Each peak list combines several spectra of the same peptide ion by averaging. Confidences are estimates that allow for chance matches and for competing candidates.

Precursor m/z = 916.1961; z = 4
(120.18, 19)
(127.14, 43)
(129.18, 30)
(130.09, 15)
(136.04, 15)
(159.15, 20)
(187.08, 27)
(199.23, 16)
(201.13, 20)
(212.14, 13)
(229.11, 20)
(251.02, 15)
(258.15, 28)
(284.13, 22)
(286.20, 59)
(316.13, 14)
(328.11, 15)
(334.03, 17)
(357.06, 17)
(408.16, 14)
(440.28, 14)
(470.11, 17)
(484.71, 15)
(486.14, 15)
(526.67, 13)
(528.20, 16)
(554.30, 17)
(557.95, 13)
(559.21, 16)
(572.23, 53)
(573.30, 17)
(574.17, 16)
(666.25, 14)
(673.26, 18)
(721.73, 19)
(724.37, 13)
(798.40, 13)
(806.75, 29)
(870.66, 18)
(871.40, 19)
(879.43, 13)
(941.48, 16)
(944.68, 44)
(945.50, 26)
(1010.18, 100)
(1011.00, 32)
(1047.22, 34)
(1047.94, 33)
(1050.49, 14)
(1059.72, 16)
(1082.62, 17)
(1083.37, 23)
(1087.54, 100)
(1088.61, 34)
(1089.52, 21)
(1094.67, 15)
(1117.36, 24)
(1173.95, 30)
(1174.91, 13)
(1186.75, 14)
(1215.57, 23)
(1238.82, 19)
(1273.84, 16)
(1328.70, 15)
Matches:
- VWAETFYAM[+15.9949]AENN[+0.9840]VMFEGILLKPSMVTPGAEAK [0.60]
- VWAETFYAM[+15.9949]AEN[+0.9840]NVMFEGILLKPSMVTPGAEAK [0.40]
Peak labels, assuming the first:
572.23 y6
673.26 y7 +T
1087.54 y11
1215.57 y12 +K
1328.70 y13 +L
806.75 y16++ +GIL
871.40 y17++ +E
944.68 y18++ +F
1010.18 y19++ +M
1117.36 y21++ +N[+0.9840]V
1173.95 y22++ +N
1238.82 y23++ +E
286.20 b2 +VW
357.06 b3 +A
486.14 b4 +E
201.13 y2-NH3
554.30 y6-H2O
879.43 b7-H2O
258.15 a2
1059.72 y20++ or y29+++
120.18 Imm-F
136.04 Imm-Y
159.15 Imm-W
573.30 y6 13C
1088.61 y11 13C

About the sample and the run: Sample organism: Zea mays. Fragmentation = HCD. Fragments were measured at unit resolution, so match them within 0.5 m/z.